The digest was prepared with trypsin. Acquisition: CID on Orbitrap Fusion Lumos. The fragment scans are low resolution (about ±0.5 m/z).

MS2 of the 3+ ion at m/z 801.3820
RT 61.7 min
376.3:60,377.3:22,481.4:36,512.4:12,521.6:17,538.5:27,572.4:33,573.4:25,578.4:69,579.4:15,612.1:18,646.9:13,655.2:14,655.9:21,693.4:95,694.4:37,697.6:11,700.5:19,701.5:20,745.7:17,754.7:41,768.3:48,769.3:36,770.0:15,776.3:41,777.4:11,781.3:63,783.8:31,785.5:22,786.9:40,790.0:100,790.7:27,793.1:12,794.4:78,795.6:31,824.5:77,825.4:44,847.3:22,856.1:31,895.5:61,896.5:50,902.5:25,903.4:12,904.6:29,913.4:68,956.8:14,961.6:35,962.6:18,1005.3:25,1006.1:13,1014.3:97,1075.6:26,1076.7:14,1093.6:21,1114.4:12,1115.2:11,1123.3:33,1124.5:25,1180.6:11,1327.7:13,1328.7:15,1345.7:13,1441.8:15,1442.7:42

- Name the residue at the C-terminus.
  K, that is, lysine.

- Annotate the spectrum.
  376.3: y1+ +K(tmt)
578.4: y3+ +SD
693.4: y4+ +D
824.5: y5+ +M
961.6: y6+ +H
481.4: y6++
612.1: y8++ +FN
754.7: y11++ +PTS
794.4: b5+
895.5: b6+ +T
1093.6: b8+ +PT
1180.6: b9+ +S
1327.7: b10+ +F
1441.8: b11+ +N
790.0: b12++ +H
913.4: b14++ +MD
956.8: b15++ +S
1014.3: b16++ +D
538.5: b8-H2O++ or y7++
1075.6: y7+ or b8-H2O+
579.4: y3+ M+1
694.4: y4+ M+1
795.6: b5+ M+1
825.4: y5+ M+1
962.6: y6+ M+1

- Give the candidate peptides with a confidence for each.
  (tmt)-FTNSDTPTSFNHMDSDK(tmt)
Confidence in the match: very high, 99%